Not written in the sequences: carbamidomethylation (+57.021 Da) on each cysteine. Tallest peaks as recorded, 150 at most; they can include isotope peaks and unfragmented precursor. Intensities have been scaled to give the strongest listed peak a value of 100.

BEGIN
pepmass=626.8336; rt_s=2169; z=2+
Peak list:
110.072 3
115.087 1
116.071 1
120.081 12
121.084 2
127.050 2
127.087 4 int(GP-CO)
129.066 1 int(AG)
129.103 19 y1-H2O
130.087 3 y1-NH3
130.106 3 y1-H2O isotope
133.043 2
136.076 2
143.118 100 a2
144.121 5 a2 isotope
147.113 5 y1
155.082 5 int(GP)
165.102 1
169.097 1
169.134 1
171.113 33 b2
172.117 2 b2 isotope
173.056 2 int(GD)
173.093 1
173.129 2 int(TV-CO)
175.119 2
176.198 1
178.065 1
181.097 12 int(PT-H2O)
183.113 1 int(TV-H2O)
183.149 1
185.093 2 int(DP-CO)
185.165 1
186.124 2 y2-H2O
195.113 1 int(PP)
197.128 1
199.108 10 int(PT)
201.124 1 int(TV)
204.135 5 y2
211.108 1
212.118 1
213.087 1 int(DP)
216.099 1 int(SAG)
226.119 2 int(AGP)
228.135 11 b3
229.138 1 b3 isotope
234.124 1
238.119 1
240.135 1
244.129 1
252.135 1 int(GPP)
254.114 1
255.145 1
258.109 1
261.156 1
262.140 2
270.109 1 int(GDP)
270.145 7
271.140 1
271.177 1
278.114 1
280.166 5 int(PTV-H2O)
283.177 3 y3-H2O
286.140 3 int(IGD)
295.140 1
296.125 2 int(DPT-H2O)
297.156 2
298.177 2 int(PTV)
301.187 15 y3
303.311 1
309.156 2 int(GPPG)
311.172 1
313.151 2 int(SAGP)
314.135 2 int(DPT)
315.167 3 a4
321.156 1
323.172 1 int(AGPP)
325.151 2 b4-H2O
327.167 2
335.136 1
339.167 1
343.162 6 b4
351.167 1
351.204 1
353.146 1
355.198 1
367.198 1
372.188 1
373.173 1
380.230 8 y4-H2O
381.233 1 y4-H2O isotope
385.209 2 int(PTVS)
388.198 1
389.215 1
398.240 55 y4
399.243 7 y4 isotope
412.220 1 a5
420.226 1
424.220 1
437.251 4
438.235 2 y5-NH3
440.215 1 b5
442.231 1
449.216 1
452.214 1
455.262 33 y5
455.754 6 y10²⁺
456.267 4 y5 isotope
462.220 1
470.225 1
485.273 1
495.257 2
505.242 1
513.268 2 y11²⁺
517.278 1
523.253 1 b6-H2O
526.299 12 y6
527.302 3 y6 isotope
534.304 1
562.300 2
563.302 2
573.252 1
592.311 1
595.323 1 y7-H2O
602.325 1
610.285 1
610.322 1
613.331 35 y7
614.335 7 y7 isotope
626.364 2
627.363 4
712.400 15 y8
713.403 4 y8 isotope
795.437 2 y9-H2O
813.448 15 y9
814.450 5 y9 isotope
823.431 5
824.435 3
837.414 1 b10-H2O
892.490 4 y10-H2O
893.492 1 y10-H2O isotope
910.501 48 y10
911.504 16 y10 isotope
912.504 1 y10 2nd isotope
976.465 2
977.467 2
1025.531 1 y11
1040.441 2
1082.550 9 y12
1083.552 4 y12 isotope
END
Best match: GIGDPTVSAGPPGK [0.99]
Modified residues: none
Precursor error: +5.4 ppm
Bond coverage: 12 of 13
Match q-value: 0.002
Organism: Mus musculus
Termini: one end was not made by the enzyme
Stretches of unproven order: G1-I2

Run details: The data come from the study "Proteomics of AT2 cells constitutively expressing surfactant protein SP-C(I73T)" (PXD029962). In terms of species, the sample is from Mus musculus. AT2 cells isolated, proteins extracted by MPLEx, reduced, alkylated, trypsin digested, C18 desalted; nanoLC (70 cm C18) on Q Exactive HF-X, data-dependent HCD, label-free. Conditions of this sample: strain: C57BL/6J; material: isolated lung alveolar type 2 cells; genotype: Sftpc I73T knock-in (I73T/CreERT). Peptides were generated by digestion with trypsin. The experiment used HCD for fragmentation.